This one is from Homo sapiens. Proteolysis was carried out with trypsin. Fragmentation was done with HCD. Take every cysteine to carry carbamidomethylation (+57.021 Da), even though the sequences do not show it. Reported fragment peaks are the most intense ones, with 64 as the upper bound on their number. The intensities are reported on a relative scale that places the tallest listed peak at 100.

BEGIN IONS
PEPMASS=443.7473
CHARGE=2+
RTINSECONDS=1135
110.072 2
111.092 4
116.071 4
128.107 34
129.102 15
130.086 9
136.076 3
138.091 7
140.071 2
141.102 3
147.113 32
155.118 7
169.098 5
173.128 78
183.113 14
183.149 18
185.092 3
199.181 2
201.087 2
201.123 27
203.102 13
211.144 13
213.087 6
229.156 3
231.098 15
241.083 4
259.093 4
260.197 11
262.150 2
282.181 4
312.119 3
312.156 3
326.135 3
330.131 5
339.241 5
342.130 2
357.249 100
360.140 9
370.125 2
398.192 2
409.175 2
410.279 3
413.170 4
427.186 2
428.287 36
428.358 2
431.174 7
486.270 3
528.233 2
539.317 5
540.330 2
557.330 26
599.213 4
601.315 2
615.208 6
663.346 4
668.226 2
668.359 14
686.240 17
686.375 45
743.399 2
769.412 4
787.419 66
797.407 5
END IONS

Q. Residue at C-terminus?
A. K = lysine.

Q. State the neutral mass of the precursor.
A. Evaluating 2 × (m/z − 1.00728) gives 885.480 Da.

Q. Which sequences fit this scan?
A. VTEEAPLK
Chance of being right: 99%

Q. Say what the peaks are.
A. [(129.102, "y1-H2O"), (130.086, "y1-NH3"), (141.102, "int(AP-CO)"), (147.113, "y1"), (169.098, "int(AP)"), (173.128, "a2"), (183.113, "b2-H2O"), (183.149, "int(PL-CO)"), (201.087, "int(EA)"), (201.123, "b2"), (203.102, "int(TE-CO)"), (211.144, "int(PL)"), (213.087, "int(TE-H2O)"), (231.098, "int(TE)"), (241.083, "int(EE-H2O)"), (259.093, "int(EE)"), (260.197, "y2"), (282.181, "int(APL)"), (312.119, "int(EEA-H2O)"), (312.156, "b3-H2O"), (330.131, "int(EEA)"), (339.241, "y3-H2O"), (342.130, "int(TEE-H2O)"), (357.249, "y3"), (360.140, "int(TEE)"), (410.279, "y4-H2O"), (428.287, "y4"), (431.174, "int(TEEA)"), (539.317, "y5-H2O"), (557.330, "y5"), (668.359, "y6-H2O"), (686.375, "y6"), (769.412, "y7-H2O"), (787.419, "y7")]

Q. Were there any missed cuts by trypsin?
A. None were missed.

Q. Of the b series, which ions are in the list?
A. b2.

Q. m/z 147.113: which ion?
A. At m/z 147.113 the ion is y1, which denotes the last residue (K), charge 1+.

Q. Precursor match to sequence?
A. From the calculated m/z, 443.7477, an error of -0.8 ppm follows.